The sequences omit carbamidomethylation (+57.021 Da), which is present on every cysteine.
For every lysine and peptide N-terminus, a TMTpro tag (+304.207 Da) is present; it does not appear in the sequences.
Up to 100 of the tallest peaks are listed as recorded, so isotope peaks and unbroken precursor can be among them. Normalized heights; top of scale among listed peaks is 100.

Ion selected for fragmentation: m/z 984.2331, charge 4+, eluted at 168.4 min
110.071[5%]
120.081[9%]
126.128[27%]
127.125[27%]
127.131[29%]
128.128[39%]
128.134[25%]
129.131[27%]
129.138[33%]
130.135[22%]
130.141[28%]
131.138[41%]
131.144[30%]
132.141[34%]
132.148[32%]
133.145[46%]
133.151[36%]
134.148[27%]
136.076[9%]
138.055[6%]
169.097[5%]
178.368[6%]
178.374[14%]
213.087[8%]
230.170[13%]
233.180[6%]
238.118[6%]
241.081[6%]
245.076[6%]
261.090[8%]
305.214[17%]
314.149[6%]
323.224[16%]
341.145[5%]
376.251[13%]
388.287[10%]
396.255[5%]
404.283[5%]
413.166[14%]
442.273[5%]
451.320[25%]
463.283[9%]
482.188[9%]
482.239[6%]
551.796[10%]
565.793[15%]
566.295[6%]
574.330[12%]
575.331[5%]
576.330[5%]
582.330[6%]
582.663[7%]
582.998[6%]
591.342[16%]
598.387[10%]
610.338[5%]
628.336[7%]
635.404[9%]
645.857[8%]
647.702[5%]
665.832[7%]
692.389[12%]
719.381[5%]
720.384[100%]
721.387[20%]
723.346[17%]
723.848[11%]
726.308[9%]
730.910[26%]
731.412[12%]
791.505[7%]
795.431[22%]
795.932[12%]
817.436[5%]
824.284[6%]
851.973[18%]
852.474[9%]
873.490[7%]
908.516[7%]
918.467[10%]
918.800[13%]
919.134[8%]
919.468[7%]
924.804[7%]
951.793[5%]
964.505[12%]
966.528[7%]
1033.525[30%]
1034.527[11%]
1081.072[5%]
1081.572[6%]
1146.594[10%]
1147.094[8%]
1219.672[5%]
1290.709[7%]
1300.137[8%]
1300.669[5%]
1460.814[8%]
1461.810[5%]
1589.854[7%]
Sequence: ASQEPFS[Phospho]PAEDVMETDLLEGLAANQDRPSK, probability 0.99
Theoretical neutral mass: 3932.9000 Da | Precursor mass error: +0.8 ppm | Backbone bonds with an ion: 17 of 29 | Observed mass: 3932.903 Da | Residues the ladder does not order: S7-V12, E14-D16, G20-L21, A23-D26, P28-S29
Peak assignments: 451.320 (y1 +K) | 635.404 (y3 +PS) | 791.505 (y4 +R) | 396.255 (y4(2+)) | 1219.672 (y8) | 610.338 (y8(2+)) | 1290.709 (y9 +A) | 645.857 (y9(2+)) | 1460.814 (y11 +GL) | 730.910 (y11(2+)) | 1589.854 (y12 +E) | 795.431 (y12(2+)) | 851.973 (y13(2+) +L) | 908.516 (y14(2+) +L) | 1081.072 (y17(2+) +ETD) | 1146.594 (y18(2+) +M) | 376.251 (b1 +A) | 463.283 (b2 +S) | 591.342 (b3 +Q) | 720.384 (b4 +E) | 817.436 (b5 +P) | 964.505 (b6 +F) | 1033.525 (b7-H3PO4) | 692.389 (a4) | 169.097 (internal PA) | 245.076 (internal ED) | 261.090 (internal ME) | 413.166 (internal PAED) | 120.081 (imm(F)) | 305.214 (whole tag) | 126.128 (tag reporter) | 127.125 (tag reporter) | 127.131 (tag reporter) | 128.128 (tag reporter) | 128.134 (tag reporter) | 129.131 (tag reporter) | 129.138 (tag reporter) | 130.135 (tag reporter) | 130.141 (tag reporter) | 131.138 (tag reporter) | 131.144 (tag reporter) | 132.141 (tag reporter) | 132.148 (tag reporter) | 133.145 (tag reporter) | 133.151 (tag reporter) | 134.148 (tag reporter) | 721.387 (b4 M+1) | 731.412 (y11(2+) M+1) | 795.932 (y12(2+) M+1) | 852.474 (y13(2+) M+1) | 1034.527 (b7-H3PO4 M+1) | 1081.572 (y17(2+) M+1) | 1147.094 (y18(2+) M+1) | 1461.810 (y11 M+1)

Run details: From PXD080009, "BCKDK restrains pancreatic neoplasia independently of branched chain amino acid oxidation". The origin of the sample is Mus musculus. The sample: material: pancreas tissue; extract: phosphopeptide enrichment (Fe-NTA). Proteins were proteolysed with trypsin. Acquisition: HCD on Orbitrap Fusion Lumos.